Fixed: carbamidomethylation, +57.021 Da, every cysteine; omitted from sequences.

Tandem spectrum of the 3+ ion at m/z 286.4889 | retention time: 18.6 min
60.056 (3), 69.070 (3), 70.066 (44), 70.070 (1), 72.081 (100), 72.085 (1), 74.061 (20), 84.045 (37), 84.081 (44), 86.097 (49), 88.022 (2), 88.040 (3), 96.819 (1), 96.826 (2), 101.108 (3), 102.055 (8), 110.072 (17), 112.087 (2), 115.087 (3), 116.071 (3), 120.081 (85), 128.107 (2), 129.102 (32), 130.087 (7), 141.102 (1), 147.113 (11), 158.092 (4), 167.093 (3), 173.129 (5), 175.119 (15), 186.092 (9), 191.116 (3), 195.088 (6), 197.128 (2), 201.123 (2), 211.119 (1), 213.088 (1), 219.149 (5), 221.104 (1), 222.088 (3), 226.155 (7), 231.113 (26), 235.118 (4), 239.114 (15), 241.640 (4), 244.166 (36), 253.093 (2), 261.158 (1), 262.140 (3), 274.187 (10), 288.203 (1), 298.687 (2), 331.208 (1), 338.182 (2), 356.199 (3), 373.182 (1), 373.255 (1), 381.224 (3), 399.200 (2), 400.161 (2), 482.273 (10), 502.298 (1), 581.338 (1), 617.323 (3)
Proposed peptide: EFVTHPK
How sure: 0.95
Precursor error: +0.7 ppm
Share of listed intensity explained: 73%
Protein: Cytosol aminopeptidase (LAP3, P28838)
Organism: Homo sapiens
Precursor neutral mass: 856.445 Da
Order not fixed by the main ion series: E1-F2
Assigned peaks:
60.056 3 none
69.070 3 none
70.066 44 Imm-P
70.070 1 none
72.081 100 Imm-V
72.085 1 none
74.061 20 y1++
84.045 37 Imm-E-H2O
84.081 44 Imm-K-NH3
86.097 49 none
88.022 2 none
88.040 3 none
96.819 1 none
96.826 2 none
101.108 3 Imm-K
102.055 8 a1
110.072 17 Imm-H
112.087 2 none
115.087 3 none
116.071 3 none
120.081 85 Imm-F
128.107 2 none
129.102 32 y1-H2O
130.087 7 y1-NH3
141.102 1 none
147.113 11 y1
158.092 4 none
167.093 3 none
173.129 5 internal VT-CO
175.119 15 none
186.092 9 none
191.116 3 y3++
195.088 6 none
197.128 2 none
201.123 2 internal VT
211.119 1 internal TH-CO
213.088 1 none
219.149 5 none
221.104 1 internal TH-H2O
222.088 3 none
226.155 7 y2-H2O
231.113 26 none
235.118 4 internal HP
239.114 15 internal TH
241.640 4 y4++
244.166 36 y2
253.093 2 none
261.158 1 none
262.140 3 none
274.187 10 none
288.203 1 none
298.687 2 none
331.208 1 none
338.182 2 internal VTH
356.199 3 y6-NH3++
373.182 1 none
373.255 1 none
381.224 3 y3
399.200 2 none
400.161 2 none
482.273 10 y4
502.298 1 none
581.338 1 y5
617.323 3 none

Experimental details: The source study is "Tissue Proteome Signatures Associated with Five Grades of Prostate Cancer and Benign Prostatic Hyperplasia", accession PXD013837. The sample analysed here came from Homo sapiens. Sample details: material: prostate tissue; clinical group: benign prostatic hyperplasia. The sample was digested using trypsin. How were the spectra acquired? On Q Exactive, using HCD.